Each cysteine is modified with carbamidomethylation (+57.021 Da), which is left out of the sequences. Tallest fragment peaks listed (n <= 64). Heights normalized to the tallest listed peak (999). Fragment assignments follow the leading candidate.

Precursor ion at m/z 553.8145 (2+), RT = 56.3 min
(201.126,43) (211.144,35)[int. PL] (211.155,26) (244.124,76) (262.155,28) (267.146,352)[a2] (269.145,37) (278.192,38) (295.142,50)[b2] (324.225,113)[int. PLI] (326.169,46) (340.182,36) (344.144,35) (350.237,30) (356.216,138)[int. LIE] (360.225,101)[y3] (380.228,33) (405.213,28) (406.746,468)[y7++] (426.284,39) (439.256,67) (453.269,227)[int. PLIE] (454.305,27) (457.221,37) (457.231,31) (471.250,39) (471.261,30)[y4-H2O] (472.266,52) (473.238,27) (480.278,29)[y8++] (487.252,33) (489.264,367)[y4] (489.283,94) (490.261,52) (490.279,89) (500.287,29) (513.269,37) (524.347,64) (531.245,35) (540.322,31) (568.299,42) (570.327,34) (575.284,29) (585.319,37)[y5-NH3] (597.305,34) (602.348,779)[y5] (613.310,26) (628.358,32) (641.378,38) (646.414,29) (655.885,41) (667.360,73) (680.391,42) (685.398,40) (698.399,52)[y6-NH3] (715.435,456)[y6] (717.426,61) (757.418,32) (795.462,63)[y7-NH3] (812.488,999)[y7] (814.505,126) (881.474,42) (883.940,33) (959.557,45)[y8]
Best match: FFPLIEVNK - 99%
Molecular formula: C55H83N11O13
Calculated mass: 1105.6172 Da
Mass error: -2.5 ppm
Share of listed intensity explained: 69%
Bond coverage: 6 of 8
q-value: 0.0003

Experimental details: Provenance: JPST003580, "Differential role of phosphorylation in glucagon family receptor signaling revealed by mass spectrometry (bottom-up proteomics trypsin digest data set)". Sample: Homo sapiens. Sample conditions: strain: FreeStyle 293-F; material: cells; treatment: glucagon (1-29); dose: 1 µM; time: 10 min. The digesting enzyme was trypsin.